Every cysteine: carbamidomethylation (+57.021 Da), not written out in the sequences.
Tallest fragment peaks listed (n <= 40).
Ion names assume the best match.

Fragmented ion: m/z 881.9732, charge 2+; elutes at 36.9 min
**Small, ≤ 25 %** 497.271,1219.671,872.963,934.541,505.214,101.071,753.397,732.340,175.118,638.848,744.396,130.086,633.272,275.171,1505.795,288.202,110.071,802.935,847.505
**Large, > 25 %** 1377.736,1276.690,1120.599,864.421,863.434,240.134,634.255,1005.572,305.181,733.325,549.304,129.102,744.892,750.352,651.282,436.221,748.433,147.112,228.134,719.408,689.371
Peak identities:
y1 +K 147.112
y3 +GT 305.181
y4 +M 436.221
y5 +L 549.304
y7 +AV 719.408
y8 +K 847.505
y9 +S 934.541
y10 +A 1005.572
y11 +D 1120.599
y12 +V 1219.671
y13 +G 1276.690
y13(2+) 638.848
y14 +T 1377.736
y14(2+) 689.371
y15 +Q 1505.795
y15(2+) 753.397
y16(2+) +V 802.935
y1-H2O 129.102
y1-NH3 130.086
y15-H2O(2+) 744.396
y15-NH3(2+) 744.892
b3-H2O 240.134
p-H2O(2+) 872.963
int(VQ) 228.134
imm Q 101.071
What it could be:
1. GTVQTGVDASKAVLMGTK [99%]
Formula: C74H131N21O26S | Mass error: +1.3 ppm | Taxon: Homo sapiens | Precursor neutral mass: 1761.932 Da

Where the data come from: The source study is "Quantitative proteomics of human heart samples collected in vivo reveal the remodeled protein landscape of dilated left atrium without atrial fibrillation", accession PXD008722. The specimen is from Homo sapiens. Sample details: material: right atrium biopsy; clinical group: mitral valve regurgitation; fraction: 12. Proteolytic enzyme: trypsin. MS2 spectra: HCD, acquired on Q Exactive.